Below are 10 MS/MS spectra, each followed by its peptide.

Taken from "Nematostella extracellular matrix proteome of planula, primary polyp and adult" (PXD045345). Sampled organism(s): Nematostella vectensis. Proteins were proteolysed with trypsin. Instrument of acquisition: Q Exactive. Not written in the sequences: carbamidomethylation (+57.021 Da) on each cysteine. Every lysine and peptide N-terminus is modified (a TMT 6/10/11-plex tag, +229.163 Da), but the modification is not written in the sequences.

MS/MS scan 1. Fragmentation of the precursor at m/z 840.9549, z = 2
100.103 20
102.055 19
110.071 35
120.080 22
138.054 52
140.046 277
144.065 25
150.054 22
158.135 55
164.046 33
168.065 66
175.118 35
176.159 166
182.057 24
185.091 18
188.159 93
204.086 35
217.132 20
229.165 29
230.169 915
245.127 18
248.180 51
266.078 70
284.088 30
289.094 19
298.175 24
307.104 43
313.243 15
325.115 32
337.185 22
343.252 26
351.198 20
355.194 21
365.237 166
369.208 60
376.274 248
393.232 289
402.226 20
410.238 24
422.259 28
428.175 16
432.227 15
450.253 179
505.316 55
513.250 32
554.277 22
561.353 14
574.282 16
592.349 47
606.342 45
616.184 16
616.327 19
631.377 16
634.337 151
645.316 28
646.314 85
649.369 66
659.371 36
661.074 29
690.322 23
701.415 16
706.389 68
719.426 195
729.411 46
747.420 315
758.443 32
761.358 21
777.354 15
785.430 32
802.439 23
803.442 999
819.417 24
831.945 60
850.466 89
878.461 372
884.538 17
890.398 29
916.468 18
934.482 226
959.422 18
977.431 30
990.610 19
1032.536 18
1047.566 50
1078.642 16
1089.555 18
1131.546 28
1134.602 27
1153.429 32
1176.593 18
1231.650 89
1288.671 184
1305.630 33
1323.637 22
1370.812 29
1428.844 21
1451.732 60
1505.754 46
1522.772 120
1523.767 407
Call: YGPSLMPGGSEK (near certain)
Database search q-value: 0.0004
Ion assignments:
376.27: y1
505.32: y2
592.35: y3
649.37: y4
706.39: y5
803.44: y6
402.23: y6(2+)
934.48: y7
1047.57: y8
1134.60: y9
1231.65: y10
616.33: y10(2+)
1288.67: y11
393.23: b1
450.25: b2
634.34: b4
747.42: b5
878.46: b6
1032.54: b8
1089.56: b9
1176.59: b10
1305.63: b11
785.43: y6-18
916.47: y7-18
729.41: b5-18
365.24: a1
422.26: a2
606.34: a4
719.43: a5
850.47: a6
831.95: p-18(2+)
185.09: internal PS
298.18: internal PSL
355.19: internal GPSL
428.18: internal PGGSE
102.06: E immonium
230.17: whole tag

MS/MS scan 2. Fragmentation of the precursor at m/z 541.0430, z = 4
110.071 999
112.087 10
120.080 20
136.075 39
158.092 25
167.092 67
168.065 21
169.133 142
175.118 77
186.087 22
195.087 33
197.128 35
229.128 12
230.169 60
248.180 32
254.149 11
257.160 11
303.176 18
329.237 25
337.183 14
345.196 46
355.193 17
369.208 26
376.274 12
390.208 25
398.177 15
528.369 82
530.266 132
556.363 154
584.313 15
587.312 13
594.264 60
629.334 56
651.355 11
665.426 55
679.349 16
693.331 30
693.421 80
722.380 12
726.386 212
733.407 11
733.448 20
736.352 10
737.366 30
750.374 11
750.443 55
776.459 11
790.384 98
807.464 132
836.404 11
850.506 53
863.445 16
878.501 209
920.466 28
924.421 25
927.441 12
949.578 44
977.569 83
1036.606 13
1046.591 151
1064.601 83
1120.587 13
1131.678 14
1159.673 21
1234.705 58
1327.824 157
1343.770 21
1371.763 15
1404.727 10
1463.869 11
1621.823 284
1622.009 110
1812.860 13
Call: VNIHGGAVSIGHPVGM[+15.9949]SGAR (near certain)
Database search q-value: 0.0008
Ion assignments:
175.12: y1
303.18: y3
390.21: y4
594.26: y6
693.33: y7
790.38: y8
927.44: y9
329.24: b1
556.36: b3
693.42: b4
750.44: b5
807.46: b6
878.50: b7
977.57: b8
1064.60: b9
1234.71: b11
1371.76: b12
158.09: y1-17
229.13: y2-17
530.27: y6-64
629.33: y7-64
726.39: y8-64
863.45: y9-64
920.47: y10-64
1120.59: y12-64
1404.73: y16-64
1046.59: b9-18
1159.67: b10-18
528.37: a3
665.43: a4
850.51: a7
949.58: a8
1036.61: a9
1343.77: a12
167.09: internal HG-28
169.13: internal PV-28
186.09: internal GGA
195.09: internal HG
197.13: internal PV
254.15: internal PVG
110.07: H immonium
112.09: R-17 immonium
230.17: whole tag

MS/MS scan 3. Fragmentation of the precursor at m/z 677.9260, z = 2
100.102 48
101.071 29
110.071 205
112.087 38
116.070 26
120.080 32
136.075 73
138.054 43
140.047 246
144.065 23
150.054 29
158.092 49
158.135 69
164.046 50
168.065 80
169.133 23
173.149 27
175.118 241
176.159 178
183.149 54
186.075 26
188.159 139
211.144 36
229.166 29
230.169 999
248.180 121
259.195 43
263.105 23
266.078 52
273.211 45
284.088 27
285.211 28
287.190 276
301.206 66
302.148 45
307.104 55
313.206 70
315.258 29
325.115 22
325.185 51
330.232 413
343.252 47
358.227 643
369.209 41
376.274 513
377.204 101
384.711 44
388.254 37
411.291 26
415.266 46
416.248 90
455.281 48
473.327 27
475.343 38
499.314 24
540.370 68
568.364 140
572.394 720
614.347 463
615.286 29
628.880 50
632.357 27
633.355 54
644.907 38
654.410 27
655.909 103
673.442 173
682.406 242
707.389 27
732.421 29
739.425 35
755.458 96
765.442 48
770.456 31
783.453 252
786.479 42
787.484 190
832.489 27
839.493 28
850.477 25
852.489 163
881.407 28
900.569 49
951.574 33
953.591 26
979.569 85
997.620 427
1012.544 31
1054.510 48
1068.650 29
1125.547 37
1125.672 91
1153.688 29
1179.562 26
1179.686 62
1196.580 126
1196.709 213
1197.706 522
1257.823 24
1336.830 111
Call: GAPLNTPVK (near certain)
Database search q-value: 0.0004
Ion assignments:
376.27: y1
475.34: y2
572.39: y3
673.44: y4
787.48: y5
900.57: y6
997.62: y7
499.31: y7(2+)
1068.65: y8
287.19: b1
358.23: b2
455.28: b3
568.36: b4
682.41: b5
783.45: b6
979.57: b8
770.46: y5-17
765.44: b6-18
259.20: a1
330.23: a2
540.37: a4
654.41: a5
755.46: a6
951.57: a8
325.19: internal PLN
230.17: whole tag

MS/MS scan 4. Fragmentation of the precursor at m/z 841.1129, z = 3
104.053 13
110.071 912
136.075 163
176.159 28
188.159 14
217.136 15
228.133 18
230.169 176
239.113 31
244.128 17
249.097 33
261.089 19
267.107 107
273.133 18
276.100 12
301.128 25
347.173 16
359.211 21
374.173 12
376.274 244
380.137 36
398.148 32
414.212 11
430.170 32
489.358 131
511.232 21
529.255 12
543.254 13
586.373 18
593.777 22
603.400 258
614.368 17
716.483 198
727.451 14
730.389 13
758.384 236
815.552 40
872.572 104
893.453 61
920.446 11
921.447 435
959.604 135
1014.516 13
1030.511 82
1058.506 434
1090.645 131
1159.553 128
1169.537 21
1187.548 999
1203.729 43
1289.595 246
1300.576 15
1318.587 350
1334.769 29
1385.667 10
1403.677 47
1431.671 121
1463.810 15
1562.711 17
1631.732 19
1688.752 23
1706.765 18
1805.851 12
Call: EGNDLYHEMIMSGVINLK (near certain)
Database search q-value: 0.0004
Ion assignments:
376.27: y1
489.36: y2
603.40: y3
716.48: y4
815.55: y5
872.57: y6
959.60: y7
1090.65: y8
1203.73: y9
1334.77: y10
1463.81: y11
359.21: b1
758.38: b5
921.45: b6
1058.51: b7
1187.55: b8
1318.59: b9
1431.67: b10
1562.71: b11
1706.77: b13
586.37: y3-17
1169.54: b8-18
1300.58: b9-18
1631.73: b12-18
1688.75: b13-18
730.39: a5
893.45: a6
1030.51: a7
1159.55: a8
1403.68: a10
228.13: internal IN
239.11: internal HE-28
244.13: internal SGV
249.10: internal HE-18
261.09: internal EM
267.11: internal HE
273.13: internal YH-28
276.10: internal MSG
301.13: internal YH
374.17: internal EMI
380.14: internal HEM-18
398.15: internal HEM
414.21: internal LYH
430.17: internal YHE
511.23: internal HEMI
543.25: internal LYHE
104.05: M immonium
110.07: H immonium
136.08: Y immonium
230.17: whole tag

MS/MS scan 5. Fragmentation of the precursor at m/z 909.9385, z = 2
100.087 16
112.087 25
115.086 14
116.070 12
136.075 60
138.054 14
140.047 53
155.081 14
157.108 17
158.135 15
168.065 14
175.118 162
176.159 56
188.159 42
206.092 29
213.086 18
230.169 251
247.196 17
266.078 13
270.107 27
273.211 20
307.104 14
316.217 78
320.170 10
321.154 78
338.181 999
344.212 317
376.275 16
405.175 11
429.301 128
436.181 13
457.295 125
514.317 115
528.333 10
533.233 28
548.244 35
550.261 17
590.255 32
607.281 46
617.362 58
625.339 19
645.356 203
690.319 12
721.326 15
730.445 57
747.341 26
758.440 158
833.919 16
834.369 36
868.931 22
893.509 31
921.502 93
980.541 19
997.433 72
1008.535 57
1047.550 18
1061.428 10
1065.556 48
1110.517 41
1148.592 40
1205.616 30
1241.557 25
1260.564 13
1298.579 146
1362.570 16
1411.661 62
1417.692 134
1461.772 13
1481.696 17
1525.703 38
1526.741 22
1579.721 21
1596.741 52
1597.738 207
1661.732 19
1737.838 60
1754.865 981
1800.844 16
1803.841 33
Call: NIGMIYSGM[+15.9949]GPDYR (near certain)
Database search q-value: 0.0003
Ion assignments:
175.12: y1
338.18: y2
550.26: y4
607.28: y5
1061.43: y9
1362.57: y12
344.21: b1
457.30: b2
514.32: b3
645.36: b4
758.44: b5
921.50: b6
1008.54: b7
1065.56: b8
1481.70: b12
157.11: y1-18
320.17: y2-18
321.15: y2-17
436.18: y3-17
533.23: y4-17
590.26: y5-17
690.32: y6-64
747.34: y7-64
834.37: y8-64
997.43: y9-64
1110.52: y10-64
1241.56: y11-64
1298.58: y12-64
1411.66: y13-64
1047.55: b8-18
1148.59: b9-64
1205.62: b10-64
1417.69: b12-64
316.22: a1
429.30: a2
617.36: a4
730.45: a5
893.51: a6
980.54: a7
155.08: internal GP
213.09: internal PD
270.11: internal GPD
112.09: R-17 immonium
136.08: Y immonium
230.17: whole tag

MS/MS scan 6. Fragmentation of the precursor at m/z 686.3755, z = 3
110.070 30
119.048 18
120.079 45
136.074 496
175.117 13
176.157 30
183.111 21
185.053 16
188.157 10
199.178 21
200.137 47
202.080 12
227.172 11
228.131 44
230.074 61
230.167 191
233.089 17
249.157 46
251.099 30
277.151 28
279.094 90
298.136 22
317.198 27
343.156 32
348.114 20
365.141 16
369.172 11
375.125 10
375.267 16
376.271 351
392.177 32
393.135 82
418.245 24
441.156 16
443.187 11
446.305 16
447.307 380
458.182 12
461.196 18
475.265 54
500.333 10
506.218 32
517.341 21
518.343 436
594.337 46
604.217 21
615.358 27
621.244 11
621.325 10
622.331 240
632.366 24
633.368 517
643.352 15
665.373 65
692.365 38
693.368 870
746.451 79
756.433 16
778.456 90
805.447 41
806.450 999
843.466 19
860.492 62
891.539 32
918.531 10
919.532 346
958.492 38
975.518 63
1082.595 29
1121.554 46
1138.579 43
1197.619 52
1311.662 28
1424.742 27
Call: STGFALIYDNLDAAK (near certain)
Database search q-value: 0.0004
Ion assignments:
376.27: y1
447.31: y2
518.34: y3
633.37: y4
746.45: y5
860.49: y6
975.52: y7
1138.58: y8
317.20: b1
418.25: b2
475.27: b3
622.33: b4
693.37: b5
806.45: b6
919.53: b7
1082.60: b8
1197.62: b9
1311.66: b10
1424.74: b11
500.33: y3-18
615.36: y4-18
843.47: y6-17
958.49: y7-17
1121.55: y8-17
594.34: a4
665.37: a5
778.46: a6
891.54: a7
199.18: internal LI-28
200.14: internal NL-28
202.08: internal DN-28
227.17: internal LI
228.13: internal NL
230.07: internal DN
249.16: internal IY-28
251.10: internal YD-28
277.15: internal IY
279.09: internal YD
343.16: internal DNL
392.18: internal IYD
393.14: internal YDN
458.18: internal DNLD
506.22: internal IYDN
120.08: F immonium
136.07: Y immonium
230.17: whole tag

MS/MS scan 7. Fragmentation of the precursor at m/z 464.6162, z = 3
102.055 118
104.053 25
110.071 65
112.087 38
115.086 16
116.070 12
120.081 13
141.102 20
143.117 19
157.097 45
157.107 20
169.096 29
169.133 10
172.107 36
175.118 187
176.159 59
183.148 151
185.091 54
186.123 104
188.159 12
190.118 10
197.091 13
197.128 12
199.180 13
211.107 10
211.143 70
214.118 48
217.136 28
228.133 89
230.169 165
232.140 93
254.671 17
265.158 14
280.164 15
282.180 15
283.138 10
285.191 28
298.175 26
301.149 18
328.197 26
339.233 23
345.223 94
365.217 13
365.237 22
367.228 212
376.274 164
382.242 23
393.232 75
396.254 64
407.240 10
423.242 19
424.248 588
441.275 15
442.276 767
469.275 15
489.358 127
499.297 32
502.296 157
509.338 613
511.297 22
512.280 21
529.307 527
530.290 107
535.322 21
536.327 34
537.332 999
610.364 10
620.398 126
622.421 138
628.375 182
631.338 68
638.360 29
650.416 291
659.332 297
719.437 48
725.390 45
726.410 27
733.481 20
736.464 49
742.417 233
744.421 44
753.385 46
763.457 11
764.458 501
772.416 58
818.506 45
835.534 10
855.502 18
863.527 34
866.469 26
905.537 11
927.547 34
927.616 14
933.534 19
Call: HGLINVSPIGR (near certain)
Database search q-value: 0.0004
Ion assignments:
175.12: y1
232.14: y2
345.22: y3
442.28: y4
529.31: y5
265.16: y5(2+)
628.38: y6
742.42: y7
855.50: y8
367.23: b1
424.25: b2
537.33: b3
650.42: b4
764.46: b5
863.53: b6
157.11: y1-18
328.20: y3-17
511.30: y5-18
512.28: y5-17
610.36: y6-18
725.39: y7-17
933.53: b7-17
339.23: a1
396.25: a2
509.34: a3
622.42: a4
736.46: a5
835.53: a6
157.10: internal SP-28
183.15: internal PI-28
185.09: internal SP
186.12: internal NV-28
211.14: internal PI
214.12: internal NV
228.13: internal IN
280.16: internal SPI-18
283.14: internal NVS-18
298.18: internal SPI
301.15: internal NVS
110.07: H immonium
112.09: R-17 immonium
230.17: whole tag

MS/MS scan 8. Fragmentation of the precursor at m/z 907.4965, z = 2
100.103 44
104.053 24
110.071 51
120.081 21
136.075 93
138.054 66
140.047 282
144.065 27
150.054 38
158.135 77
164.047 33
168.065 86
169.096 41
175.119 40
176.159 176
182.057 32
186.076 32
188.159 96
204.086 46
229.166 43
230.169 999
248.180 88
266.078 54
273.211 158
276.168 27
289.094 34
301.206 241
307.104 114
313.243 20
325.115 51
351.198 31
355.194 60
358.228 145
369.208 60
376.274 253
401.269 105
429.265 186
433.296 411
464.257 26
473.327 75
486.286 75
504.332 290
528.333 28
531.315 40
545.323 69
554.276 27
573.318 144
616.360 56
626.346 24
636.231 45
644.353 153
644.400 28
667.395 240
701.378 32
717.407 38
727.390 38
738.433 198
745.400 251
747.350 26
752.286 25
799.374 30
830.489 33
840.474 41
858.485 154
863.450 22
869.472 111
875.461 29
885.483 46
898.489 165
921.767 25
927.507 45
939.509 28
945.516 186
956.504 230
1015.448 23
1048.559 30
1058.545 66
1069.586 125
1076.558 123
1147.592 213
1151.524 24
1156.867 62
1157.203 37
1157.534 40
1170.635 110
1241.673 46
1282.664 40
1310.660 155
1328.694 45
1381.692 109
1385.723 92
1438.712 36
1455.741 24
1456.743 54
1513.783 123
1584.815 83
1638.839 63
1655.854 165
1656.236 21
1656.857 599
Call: AGAGSATLSMAYAGK (near certain)
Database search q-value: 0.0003
Ion assignments:
376.27: y1
433.30: y2
504.33: y3
667.40: y4
738.43: y5
869.47: y6
956.50: y7
1069.59: y8
1170.64: y9
1241.67: y10
1328.69: y11
1385.72: y12
1513.78: y14
301.21: b1
358.23: b2
429.27: b3
486.29: b4
573.32: b5
644.35: b6
745.40: b7
858.49: b8
945.52: b9
1076.56: b10
1147.59: b11
1310.66: b12
1381.69: b13
1438.71: b14
626.35: b6-18
727.39: b7-18
840.47: b8-18
927.51: b9-18
1058.55: b10-18
273.21: a1
401.27: a3
545.32: a5
616.36: a6
717.41: a7
830.49: a8
1048.56: a10
1282.66: a12
898.49: p-18(2+)
104.05: M immonium
136.08: Y immonium
230.17: whole tag

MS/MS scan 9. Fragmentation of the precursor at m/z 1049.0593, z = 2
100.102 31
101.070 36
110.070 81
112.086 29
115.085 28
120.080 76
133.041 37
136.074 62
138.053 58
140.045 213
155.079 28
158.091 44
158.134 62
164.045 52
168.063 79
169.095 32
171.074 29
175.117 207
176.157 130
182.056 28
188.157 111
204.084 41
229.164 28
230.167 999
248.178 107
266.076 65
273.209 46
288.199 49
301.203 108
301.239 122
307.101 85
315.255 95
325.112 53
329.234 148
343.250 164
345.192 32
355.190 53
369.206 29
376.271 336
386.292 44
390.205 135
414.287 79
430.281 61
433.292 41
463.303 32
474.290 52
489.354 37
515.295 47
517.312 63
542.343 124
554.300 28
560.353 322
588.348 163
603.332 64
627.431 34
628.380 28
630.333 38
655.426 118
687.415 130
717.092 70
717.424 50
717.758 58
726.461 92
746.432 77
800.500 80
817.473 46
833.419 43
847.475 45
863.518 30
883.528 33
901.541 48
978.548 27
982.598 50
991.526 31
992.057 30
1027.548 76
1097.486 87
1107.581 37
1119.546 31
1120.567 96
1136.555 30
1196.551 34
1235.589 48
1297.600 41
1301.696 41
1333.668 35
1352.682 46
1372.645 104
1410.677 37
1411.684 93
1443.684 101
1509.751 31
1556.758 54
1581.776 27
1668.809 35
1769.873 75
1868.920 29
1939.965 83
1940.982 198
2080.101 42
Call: VTSAVITVPAYFNDSQR (near certain)
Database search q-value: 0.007
Ion assignments:
175.12: y1
390.21: y3
1097.49: y9
1196.55: y10
1297.60: y11
1410.68: y12
1509.75: y13
329.23: b1
430.28: b2
517.31: b3
588.35: b4
687.42: b5
800.50: b6
901.54: b7
158.09: y1-17
883.53: b7-18
982.60: b8-18
301.24: a1
560.35: a4
369.21: internal TVPA
101.07: Q immonium
112.09: R-17 immonium
120.08: F immonium
136.07: Y immonium
230.17: whole tag

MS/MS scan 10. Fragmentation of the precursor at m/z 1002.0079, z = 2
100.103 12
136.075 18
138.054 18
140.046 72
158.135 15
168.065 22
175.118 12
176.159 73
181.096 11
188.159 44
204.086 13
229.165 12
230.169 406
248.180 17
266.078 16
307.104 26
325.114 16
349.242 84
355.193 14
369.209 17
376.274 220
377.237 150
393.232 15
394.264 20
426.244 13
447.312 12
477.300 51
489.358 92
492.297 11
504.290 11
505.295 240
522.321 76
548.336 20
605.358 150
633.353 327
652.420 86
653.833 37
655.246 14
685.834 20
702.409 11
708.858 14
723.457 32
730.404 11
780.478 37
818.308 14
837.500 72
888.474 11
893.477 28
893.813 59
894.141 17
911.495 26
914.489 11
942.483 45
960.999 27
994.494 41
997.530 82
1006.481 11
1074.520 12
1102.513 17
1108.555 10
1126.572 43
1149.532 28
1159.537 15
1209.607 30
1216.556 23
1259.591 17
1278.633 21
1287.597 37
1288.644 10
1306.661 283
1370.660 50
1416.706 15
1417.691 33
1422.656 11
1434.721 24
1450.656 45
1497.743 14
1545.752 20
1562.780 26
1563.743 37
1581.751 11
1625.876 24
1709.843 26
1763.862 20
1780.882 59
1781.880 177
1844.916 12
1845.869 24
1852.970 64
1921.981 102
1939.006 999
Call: FQQPM[+15.9949]ECGGAYLK (near certain)
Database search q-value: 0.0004
Ion assignments:
376.27: y1
489.36: y2
652.42: y3
723.46: y4
780.48: y5
837.50: y6
997.53: y7
1126.57: y8
1370.66: y10
685.83: y10(2+)
377.24: b1
505.30: b2
633.35: b3
730.40: b4
1006.48: b6
1108.56: y8-18
1209.61: y9-64
1306.66: y10-64
653.83: y10-64(2+)
1434.72: y11-64
1562.78: y12-64
942.48: b6-64
1102.51: b7-64
1159.54: b8-64
1216.56: b9-64
1287.60: b10-64
1450.66: b11-64
1563.74: b12-64
349.24: a1
477.30: a2
605.36: a3
702.41: a4
136.08: Y immonium
230.17: whole tag